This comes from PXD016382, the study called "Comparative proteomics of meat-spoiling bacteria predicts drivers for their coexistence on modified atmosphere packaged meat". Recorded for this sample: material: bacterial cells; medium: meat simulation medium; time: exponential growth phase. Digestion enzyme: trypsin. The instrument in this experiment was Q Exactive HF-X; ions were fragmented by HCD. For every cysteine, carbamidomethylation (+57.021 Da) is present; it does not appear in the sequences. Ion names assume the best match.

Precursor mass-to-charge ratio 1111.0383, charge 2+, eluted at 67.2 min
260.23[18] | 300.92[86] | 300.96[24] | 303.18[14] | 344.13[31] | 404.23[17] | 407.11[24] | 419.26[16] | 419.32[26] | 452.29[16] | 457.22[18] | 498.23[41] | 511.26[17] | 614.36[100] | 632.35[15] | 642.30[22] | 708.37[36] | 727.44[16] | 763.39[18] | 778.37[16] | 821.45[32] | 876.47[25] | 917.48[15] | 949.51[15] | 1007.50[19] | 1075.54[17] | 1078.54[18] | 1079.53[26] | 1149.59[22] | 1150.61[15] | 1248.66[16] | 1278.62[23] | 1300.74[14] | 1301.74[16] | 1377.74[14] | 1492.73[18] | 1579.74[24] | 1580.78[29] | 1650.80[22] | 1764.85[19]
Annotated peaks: 404.23 y4+; 632.35 y6+ +VE; 763.39 y7+ +M; 876.47 y8+ +L; 1007.50 y9+ +M; 1078.54 y10+ +A; 1149.59 y11+ +A; 1278.62 y12+ +E; 1492.73 y14+ +S[Formyl]V; 1579.74 y15+ +S; 1650.80 y16+ +A; 1764.85 y17+ +N; 344.13 b3+ +MPD; 457.22 b4+ +L; 642.30 b6+ +NA
ID: MPDLNASS[Formyl]VEAAMLMVEGTAR
P(correct): 85%
Modifications: formylation on S8
Molecular formula: C91H153N25O33S3
Monoisotopic mass: 2220.0225 Da
Cleavages seen: 13 of 20
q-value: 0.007
Protein: Large ribosomal subunit protein uL11 (rplK, A0A1D2L494)
Location: 113-133
Neutral mass: 2220.062 Da
Order not fixed by the main ion series: M1-D3, S8-V9, V16-E17, G18-R21